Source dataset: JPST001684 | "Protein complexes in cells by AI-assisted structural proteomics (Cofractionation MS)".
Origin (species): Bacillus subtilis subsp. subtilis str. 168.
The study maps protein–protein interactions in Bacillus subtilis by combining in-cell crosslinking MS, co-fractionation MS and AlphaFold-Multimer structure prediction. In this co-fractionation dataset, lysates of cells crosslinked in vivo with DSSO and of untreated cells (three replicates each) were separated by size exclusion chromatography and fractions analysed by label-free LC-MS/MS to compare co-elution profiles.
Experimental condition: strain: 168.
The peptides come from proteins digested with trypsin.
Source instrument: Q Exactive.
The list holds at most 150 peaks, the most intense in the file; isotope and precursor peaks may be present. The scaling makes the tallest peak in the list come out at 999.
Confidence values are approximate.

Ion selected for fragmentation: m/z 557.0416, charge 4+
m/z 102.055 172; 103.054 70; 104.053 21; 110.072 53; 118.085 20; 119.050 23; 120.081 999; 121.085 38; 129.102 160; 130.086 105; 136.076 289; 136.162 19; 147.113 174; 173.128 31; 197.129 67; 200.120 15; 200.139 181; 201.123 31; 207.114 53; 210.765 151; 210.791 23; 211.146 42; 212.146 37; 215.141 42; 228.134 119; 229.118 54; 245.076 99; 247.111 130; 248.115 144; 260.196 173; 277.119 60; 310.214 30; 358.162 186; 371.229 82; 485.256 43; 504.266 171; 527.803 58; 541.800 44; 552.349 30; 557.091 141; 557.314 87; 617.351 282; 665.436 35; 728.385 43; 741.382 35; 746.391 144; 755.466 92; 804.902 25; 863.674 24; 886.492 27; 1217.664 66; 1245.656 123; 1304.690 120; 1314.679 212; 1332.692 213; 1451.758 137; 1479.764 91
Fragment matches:
m/z 102.055: a1
m/z 120.081: immonium F
m/z 121.085: immonium F 13C
m/z 129.102: y1-H2O
m/z 130.086: y1-NH3
m/z 136.076: immonium Y
m/z 147.113: y1
m/z 173.128: internal SI-CO
m/z 200.120: b3 2+
m/z 201.123: internal SI
m/z 215.141: a2
m/z 229.118: internal LD
m/z 245.076: internal DE
m/z 260.196: y2
m/z 277.119: internal FE
m/z 358.162: internal ELD
m/z 371.229: y3-H2O
m/z 485.256: b8 2+
m/z 504.266: y4
m/z 541.800: b9 2+
m/z 617.351: y5
m/z 728.385: y6-H2O
m/z 746.391: y6
m/z 804.902: b13 2+
m/z 1217.664: a10
m/z 1245.656: b10
m/z 1304.690: a11
m/z 1314.679: b11-H2O
m/z 1332.692: b11
m/z 1451.758: a12
m/z 1479.764: b12
Sequence: ELRTERPSIYSFELDEIK [99%]
Theoretical neutral mass: 2224.1376 Da
Bonds covered: 10 of 17
Protein: Probable dual-specificity RNA methyltransferase RlmN (rlmN, O34617)
Position in protein: 12-29
Neutral mass: 2224.137 Da